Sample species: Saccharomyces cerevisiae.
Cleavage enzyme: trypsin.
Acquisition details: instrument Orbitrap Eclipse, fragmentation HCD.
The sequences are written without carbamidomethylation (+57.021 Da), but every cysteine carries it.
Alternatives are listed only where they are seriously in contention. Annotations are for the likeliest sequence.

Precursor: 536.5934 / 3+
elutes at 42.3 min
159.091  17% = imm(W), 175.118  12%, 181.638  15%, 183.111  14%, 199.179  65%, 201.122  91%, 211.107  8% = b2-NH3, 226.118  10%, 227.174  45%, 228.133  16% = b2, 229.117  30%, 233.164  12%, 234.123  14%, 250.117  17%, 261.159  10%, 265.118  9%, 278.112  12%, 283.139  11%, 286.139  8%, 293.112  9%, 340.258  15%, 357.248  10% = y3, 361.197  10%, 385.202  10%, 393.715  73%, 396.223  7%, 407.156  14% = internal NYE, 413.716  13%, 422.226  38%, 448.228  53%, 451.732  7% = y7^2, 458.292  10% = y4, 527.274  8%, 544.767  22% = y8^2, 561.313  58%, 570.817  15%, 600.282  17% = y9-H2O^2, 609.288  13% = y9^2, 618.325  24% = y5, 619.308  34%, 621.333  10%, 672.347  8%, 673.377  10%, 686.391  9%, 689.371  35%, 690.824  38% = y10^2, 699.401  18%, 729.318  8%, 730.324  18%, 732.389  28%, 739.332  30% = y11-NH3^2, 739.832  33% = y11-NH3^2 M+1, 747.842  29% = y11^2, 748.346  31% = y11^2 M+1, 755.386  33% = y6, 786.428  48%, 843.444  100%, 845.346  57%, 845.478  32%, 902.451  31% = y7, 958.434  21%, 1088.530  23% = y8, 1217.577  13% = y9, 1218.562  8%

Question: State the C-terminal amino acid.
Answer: The residue is lysine (K).

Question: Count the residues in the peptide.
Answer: Number of residues: 12.

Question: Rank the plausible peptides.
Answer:
- INYEWFHCTPIK - 0.99
Further peaks fit a co-eluting peptide: DLGPQISWR, charge 2, m/z 536.28; its peaks: y1 175.118, b2 229.117, b3 286.139, y2 361.197, y3 448.228, y4 561.313, y5 689.371, y7 843.444